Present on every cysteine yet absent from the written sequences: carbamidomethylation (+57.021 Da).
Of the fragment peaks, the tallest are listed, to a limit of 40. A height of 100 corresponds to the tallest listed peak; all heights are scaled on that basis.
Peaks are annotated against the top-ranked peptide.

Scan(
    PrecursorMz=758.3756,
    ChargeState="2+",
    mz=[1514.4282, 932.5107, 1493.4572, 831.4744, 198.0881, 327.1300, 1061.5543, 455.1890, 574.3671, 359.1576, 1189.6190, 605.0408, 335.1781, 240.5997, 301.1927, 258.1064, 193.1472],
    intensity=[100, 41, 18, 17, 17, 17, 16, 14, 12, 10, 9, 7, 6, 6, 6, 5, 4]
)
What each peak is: b3 = 198.0881, int EQ = 258.1064, b4 = 327.1300, int QET = 359.1576, b5 = 455.1890, y5 = 574.3671, y7 = 831.4744, y8 = 932.5107, y9 = 1061.5543, y10 = 1189.6190
Top candidate: (+26)-GGGEQETQELASKR
Confidence: low, 40%
Close rivals: none close

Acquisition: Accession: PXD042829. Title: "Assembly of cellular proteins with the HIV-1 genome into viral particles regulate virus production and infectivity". The analysed material came from Homo sapiens. Sample conditions: strain: Jurkat Flp-In T-REx; material: GFP-trap immunoprecipitate from cell lysate. Peptides were produced with trypsin as the protease. The instrument used was Q Exactive. Multiply charged fragments may be listed at their singly charged m/z, since the data were charge-deconvoluted.